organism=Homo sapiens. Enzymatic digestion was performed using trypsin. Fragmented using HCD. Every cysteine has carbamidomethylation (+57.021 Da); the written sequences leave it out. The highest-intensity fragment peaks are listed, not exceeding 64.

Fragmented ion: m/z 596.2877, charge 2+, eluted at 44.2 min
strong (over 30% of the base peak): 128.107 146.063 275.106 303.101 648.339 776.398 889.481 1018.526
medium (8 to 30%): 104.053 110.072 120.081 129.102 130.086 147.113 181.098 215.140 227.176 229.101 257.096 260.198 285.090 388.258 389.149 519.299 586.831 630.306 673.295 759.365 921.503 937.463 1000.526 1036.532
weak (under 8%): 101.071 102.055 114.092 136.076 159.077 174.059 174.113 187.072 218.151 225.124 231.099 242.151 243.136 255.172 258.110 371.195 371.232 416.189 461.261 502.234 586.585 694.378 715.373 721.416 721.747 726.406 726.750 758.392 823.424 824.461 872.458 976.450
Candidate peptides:
  [+42.0106]-MELQEMQLK [50%]
  [+42.0106]-MEIQEMQLK [50%]
Precursor neutral mass: 1190.561 Da
What each peak is (top candidate): 147.11 (y1 +K), 260.20 (y2 +L), 388.26 (y3 +Q), 519.30 (y4 +M), 648.34 (y5 +E), 776.40 (y6 +Q), 889.48 (y7 +L), 1018.53 (y8 +E), 174.06 (b1 +[+42.0106]-M), 303.10 (b2 +E), 416.19 (b3 +L), 673.30 (b5 +QE), 129.10 (y1-H2O), 130.09 (y1-NH3), 371.23 (y3-NH3), 758.39 (y6-H2O), 759.37 (y6-NH3), 872.46 (y7-NH3), 1000.53 (y8-H2O), 285.09 (b2-H2O), 146.06 (a1), 275.11 (a2), 215.14 (internal-EL-CO), 225.12 (internal-EL-H2O), 242.15 (internal-LQ), 243.14 (internal-EL), 258.11 (internal-QE), 371.20 (internal-ELQ), 389.15 (internal-QEM), 502.23 (internal-LQEM), 101.07 (imm. Q), 102.06 (imm. E), 104.05 (imm. M)